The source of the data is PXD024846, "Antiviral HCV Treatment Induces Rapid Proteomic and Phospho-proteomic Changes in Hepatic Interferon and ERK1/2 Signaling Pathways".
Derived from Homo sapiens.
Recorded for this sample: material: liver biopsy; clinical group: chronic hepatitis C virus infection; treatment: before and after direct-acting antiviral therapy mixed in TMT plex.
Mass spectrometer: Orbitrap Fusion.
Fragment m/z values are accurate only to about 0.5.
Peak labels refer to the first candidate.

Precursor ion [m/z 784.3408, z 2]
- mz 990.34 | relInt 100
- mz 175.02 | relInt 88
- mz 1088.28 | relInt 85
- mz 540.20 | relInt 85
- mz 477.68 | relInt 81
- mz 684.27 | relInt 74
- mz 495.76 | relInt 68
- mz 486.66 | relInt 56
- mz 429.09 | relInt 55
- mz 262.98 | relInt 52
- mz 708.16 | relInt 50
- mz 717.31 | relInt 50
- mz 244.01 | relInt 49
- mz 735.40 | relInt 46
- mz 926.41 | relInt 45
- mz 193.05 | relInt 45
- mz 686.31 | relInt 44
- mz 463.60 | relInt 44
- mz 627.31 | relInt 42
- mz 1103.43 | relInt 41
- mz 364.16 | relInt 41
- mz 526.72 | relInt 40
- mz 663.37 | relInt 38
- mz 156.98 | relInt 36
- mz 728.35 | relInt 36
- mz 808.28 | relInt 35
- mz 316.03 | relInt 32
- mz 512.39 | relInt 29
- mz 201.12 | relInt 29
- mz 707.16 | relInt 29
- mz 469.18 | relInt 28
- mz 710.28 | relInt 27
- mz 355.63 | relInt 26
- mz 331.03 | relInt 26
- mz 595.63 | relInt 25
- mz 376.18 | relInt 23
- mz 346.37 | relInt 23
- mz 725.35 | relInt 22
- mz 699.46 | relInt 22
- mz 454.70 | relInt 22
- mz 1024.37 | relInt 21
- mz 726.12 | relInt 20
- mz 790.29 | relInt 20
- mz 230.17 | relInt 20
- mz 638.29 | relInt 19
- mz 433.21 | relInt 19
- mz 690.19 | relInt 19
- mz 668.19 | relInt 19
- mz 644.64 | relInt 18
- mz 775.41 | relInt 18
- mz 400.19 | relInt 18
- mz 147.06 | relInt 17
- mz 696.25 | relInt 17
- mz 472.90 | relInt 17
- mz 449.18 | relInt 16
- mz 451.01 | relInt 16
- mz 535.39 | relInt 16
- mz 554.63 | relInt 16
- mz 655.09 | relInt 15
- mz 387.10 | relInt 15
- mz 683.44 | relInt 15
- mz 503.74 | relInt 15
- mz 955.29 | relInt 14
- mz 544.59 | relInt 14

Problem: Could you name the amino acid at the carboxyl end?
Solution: It is serine (S).

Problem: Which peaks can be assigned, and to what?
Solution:
- 193.05: y2
- 400.19: b2
- 469.18: b3-H3PO4
- 540.20: b4-H3PO4
- 627.31: b5-H3PO4
- 638.29: b4
- 707.16: b5-H2O
- 725.35: b5
- 728.35: b6-H3PO4
- 735.40: prec-H3PO4^2+
- 775.41: prec-H2O^2+
- 955.29: b7-H2O
- 990.34: b8-H3PO4
- 1088.28: b8
- 1103.43: b9-H3PO4

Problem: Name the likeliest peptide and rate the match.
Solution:
* [+229.1629]-GLS[+79.9663]ASTM[+15.9949]DLSSSS [0.98]